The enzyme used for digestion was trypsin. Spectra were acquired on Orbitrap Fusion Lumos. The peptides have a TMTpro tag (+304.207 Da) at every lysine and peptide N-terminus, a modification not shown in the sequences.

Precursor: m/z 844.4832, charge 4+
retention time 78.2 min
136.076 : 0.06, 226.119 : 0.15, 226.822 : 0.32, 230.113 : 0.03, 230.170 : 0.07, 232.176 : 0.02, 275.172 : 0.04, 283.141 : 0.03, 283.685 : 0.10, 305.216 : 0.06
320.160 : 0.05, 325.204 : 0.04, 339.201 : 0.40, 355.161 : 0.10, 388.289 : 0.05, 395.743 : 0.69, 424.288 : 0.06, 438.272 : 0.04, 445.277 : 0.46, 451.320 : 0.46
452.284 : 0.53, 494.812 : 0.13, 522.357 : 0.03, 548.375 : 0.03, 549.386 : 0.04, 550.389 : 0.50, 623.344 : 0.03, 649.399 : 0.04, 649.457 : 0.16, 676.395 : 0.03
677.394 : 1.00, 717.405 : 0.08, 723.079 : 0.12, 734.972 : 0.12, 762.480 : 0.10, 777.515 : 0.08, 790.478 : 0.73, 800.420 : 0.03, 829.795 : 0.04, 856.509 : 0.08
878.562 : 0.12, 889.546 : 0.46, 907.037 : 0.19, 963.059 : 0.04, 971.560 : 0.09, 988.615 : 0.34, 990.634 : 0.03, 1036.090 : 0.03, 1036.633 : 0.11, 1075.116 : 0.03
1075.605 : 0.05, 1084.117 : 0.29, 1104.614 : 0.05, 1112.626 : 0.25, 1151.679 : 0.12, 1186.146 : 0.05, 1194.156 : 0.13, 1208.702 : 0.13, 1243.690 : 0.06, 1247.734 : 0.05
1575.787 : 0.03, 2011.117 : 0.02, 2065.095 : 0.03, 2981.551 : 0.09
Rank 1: FPQIVVYGPQETQDKGTTQVVK (0.99)
Modifications: only the fixed ones; Molecular formula: C135[13C]21H251N31[15N]6O44; Calculated monoisotopic mass: 3373.9067 Da; Mass error: -0.9 ppm; Matched intensity: 73%; Cleavages seen: 17 of 21; Neutral mass: 3373.904 Da; Order taken from the database: P2-Q3, P9-Q10, Q13-D14, G16-T17
Ion assignments: 136.08 (imm Y), 226.12 (internal PQ), 230.11 (internal TQ), 283.14 (internal GPQ), 305.22 (tag ion), 320.16 (internal VYG), 339.20 (internal PQI), 355.16 (internal PQE), 424.29 (a1), 438.27 (internal PQIV), 451.32 (y1), 452.28 (b1), 550.39 (y2), 649.40 (a3), 649.46 (y3), 676.40 (internal QDK), 677.39 (b3), 723.08 (y14+++), 734.97 (y8++), 762.48 (a4), 777.52 (y4), 790.48 (b4), 856.51 (y10++), 878.56 (y5), 889.55 (b5), 907.04 (y11++), 971.56 (y12++), 988.62 (b6), 1036.63 (y7), 1075.12 (y14-H2O++), 1075.61 (y14-NH3++), 1084.12 (y14++), 1112.63 (y15++), 1151.68 (b7), 1194.16 (y16++), 1208.70 (b8), 1243.69 (y17++)